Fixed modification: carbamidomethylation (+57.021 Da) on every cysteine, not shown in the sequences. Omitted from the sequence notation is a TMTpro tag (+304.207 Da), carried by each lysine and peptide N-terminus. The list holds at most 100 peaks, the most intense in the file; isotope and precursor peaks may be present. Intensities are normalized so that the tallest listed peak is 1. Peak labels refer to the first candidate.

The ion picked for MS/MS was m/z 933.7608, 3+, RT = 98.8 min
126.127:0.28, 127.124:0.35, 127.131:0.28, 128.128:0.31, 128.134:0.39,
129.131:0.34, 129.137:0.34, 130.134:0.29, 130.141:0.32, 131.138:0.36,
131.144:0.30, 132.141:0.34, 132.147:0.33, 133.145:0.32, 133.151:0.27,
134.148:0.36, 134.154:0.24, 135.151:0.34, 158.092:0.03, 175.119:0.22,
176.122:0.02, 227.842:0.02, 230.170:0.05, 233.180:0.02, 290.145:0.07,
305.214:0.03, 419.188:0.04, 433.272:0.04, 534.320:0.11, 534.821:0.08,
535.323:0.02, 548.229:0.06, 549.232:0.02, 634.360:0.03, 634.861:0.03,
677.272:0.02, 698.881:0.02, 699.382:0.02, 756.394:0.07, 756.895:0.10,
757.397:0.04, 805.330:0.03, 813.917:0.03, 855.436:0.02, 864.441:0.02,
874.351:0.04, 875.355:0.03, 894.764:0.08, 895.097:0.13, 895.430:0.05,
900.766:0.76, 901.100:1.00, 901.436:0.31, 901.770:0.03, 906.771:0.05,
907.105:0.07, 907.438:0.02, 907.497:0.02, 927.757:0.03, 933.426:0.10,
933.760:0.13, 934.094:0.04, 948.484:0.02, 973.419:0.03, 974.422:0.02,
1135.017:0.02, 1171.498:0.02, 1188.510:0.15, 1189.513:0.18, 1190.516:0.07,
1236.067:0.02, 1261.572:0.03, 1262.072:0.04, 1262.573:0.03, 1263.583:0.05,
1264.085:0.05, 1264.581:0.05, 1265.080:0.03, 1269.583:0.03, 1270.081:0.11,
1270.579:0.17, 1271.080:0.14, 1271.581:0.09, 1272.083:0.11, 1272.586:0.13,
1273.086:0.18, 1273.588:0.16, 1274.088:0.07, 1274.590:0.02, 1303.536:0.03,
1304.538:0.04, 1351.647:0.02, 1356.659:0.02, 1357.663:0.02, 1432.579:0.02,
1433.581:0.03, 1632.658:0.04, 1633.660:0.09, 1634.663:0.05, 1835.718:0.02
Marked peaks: nothing assigned
Best match: no confident match

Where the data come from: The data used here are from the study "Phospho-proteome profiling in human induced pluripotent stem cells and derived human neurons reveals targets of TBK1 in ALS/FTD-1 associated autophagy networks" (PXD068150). Material from Homo sapiens was analysed. Experimental condition: method: TMTpro 18-plex, Orbitrap HCD MS2. The protein sample was treated with trypsin for digestion. Fragmentation technique: HCD.